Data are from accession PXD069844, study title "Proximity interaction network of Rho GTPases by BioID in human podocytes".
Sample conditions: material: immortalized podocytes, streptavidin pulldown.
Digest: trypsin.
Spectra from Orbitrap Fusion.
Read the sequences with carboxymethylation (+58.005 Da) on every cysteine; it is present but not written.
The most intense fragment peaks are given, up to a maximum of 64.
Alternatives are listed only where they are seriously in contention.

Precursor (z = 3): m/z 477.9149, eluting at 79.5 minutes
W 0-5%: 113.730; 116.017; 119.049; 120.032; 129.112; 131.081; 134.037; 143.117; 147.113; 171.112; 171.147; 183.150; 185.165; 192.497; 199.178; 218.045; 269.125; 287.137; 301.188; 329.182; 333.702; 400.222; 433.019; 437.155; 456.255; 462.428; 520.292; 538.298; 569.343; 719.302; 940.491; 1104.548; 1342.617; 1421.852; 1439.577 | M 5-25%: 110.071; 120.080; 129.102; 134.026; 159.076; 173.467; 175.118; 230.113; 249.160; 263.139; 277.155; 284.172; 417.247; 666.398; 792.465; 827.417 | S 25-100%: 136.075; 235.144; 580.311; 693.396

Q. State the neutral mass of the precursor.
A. 1430.723 Da, from (m/z − 1.00728) × 3.

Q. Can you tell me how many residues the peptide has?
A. Length: 13 residues.

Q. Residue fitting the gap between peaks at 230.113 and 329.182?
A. The two peaks differ by 99.069; this matches valine (V), residue mass 99.068.

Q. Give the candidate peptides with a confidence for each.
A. TGAVYLCPLTAHK
Probability correct: 0.99

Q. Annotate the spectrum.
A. 110.071 -> H immonium; 129.102 -> y1-H2O; 131.081 -> a2; 136.075 -> Y immonium; 147.113 -> y1; 159.076 -> b2; 230.113 -> b3; 284.172 -> y2; 301.188 -> a4; 329.182 -> b4; 333.702 -> y6 2+; 456.255 -> y4; 569.343 -> y5; 666.398 -> y6; 940.491 -> y8

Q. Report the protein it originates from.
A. Integrin alpha-3 (ITGA3, P26006), residues 88 to 100.

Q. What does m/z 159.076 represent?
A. m/z 159.076 is labelled b2, which refers to the first 2 residues (TG), charge 1+.